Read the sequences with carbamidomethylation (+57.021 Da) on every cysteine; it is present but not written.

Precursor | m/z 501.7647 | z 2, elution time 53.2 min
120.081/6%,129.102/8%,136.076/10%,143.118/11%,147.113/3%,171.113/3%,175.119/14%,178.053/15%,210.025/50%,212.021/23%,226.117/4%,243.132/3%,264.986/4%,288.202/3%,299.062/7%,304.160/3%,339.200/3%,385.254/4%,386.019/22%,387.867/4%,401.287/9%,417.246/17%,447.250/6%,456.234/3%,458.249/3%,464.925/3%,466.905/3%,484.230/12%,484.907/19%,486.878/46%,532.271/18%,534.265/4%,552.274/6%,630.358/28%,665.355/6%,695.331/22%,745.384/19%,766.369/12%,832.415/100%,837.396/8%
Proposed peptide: GLSDNDLIR
Confidence: very high
Modifications: none
Elemental formula: C41H71N13O16
Monoisotopic mass: 1001.5142 Da
Bonds covered: 6 of 8
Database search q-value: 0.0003
From protein: cGMP-dependent protein kinase (CPKG1, Q695H0)
Neutral mass: 1001.515 Da
Residues the ladder does not order: G1-L2, N5-D6
Peak identities: 143.118 (a2) | 171.113 (b2) | 175.119 (y1) | 288.202 (y2) | 401.287 (y3) | 630.358 (y5) | 745.384 (y6) | 832.415 (y7)

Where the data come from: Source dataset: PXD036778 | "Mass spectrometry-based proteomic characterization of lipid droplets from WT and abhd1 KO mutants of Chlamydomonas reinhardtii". Material from Chlamydomonas reinhardtii was analysed. Sample details: material: isolated lipid droplets; treatment: nitrogen starvation; genotype: wild type. Digestion of the proteins employed trypsin. Instrument of acquisition: Q Exactive HF.